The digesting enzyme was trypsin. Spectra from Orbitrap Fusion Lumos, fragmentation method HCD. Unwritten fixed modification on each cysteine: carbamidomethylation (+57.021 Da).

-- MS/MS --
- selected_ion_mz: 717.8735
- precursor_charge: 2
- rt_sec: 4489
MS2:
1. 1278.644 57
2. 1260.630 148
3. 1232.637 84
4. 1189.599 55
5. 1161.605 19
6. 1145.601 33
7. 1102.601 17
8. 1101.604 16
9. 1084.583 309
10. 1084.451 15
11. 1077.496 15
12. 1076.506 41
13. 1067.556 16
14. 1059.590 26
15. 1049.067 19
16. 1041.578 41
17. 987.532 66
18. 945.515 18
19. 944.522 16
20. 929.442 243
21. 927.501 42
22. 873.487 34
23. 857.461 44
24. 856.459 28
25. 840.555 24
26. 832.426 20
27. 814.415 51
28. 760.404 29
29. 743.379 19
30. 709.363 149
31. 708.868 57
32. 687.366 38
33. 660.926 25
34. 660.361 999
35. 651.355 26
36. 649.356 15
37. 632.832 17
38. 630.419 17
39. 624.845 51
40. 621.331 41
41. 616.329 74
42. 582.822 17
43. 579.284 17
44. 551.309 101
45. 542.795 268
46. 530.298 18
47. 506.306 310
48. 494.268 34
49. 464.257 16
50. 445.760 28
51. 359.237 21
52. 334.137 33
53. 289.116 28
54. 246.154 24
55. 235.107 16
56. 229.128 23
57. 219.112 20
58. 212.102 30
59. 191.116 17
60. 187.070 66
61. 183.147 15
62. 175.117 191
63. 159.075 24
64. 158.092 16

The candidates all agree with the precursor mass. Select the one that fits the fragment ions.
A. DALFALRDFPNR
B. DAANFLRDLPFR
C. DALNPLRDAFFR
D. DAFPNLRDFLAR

Option D.

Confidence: near certain
Peak identities: 158.092 -> y1-NH3; 159.075 -> a2; 175.117 -> y1; 187.070 -> b2; 191.116 -> internal-AF-CO; 212.102 -> internal-PN; 219.112 -> internal-AF; 229.128 -> y2-NH3; 246.154 -> y2; 334.137 -> b3; 359.237 -> y3; 445.760 -> y7^2; 494.268 -> y8-NH3^2; 506.306 -> y4; 542.795 -> y9-NH3^2; 551.309 -> y9^2; 616.329 -> y10-NH3^2; 621.331 -> y5; 624.845 -> y10^2; 651.355 -> y11-H2O^2; 660.361 -> y11^2; 708.868 -> p-H2O^2; 709.363 -> p-NH3^2; 743.379 -> internal-PNLRDF; 760.404 -> y6-NH3; 814.415 -> b7; 873.487 -> y7-NH3; 929.442 -> b8; 987.532 -> y8-NH3; 1076.506 -> b9; 1084.583 -> y9-NH3; 1101.604 -> y9; 1102.601 -> y9 M+1; 1189.599 -> b10; 1232.637 -> a11; 1260.630 -> b11